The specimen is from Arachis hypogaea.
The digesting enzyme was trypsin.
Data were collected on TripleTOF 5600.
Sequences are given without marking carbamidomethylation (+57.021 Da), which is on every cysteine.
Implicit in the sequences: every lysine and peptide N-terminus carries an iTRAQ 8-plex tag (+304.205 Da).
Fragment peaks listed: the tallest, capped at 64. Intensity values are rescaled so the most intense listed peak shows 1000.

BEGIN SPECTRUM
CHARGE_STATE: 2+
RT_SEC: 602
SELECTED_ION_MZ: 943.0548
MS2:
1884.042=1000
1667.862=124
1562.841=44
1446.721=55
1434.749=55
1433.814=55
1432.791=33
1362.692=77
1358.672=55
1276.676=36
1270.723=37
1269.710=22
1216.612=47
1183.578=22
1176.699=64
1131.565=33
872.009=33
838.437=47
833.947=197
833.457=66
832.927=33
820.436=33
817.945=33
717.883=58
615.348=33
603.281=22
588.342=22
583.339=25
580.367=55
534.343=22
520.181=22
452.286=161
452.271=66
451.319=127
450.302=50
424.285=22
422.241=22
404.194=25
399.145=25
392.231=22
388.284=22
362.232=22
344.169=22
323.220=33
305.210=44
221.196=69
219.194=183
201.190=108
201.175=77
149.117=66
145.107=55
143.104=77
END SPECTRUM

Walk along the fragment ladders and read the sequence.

The precursor has m/z 943.0548 and charge 2+, which gives a neutral mass of 1884.095 Da.

y series | from C-terminus | start H2O + H+ (19.018):
y1 451.319: +432.301 = K(+304.21)
y2 580.367: +129.048 = E
y4 838.437: +258.070 = maybe E + E
y5 1270.723: +432.286 = K(+304.21)
The whole peptide (MH+) lies 614.38 above the last y ion, matching a stretch of undetermined residues

Reading the b ions from the N-terminus, with a proton (1.007) as the start:
b1 452.286: +451.279 = F with the terminal +304.21
b2 615.348: +163.062 = Y
b4 1176.699: +561.351 = a gap that may be E + K(+304.21) (this step gives no order)
From the last b ion up to MH+ less water: 690.39 = a stretch of undetermined residues

Between the cleavages of b 1176.699 and y 838.437, by the precursor mass: 129.03 = E
Between the cleavages of b 1176.699 and y 580.367, by the precursor mass: 129.04 = E

The match is FYKEEEK (calculated mass 1884.076 Da).

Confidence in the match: confident
Ion assignments:
424.285: a1
451.319: y1
452.286: b1
580.367: y2
615.348: b2
717.883: b6^2
820.436: y4-H2O
838.437: y4
1176.699: b4
1270.723: y5
1433.814: y6
1434.749: b6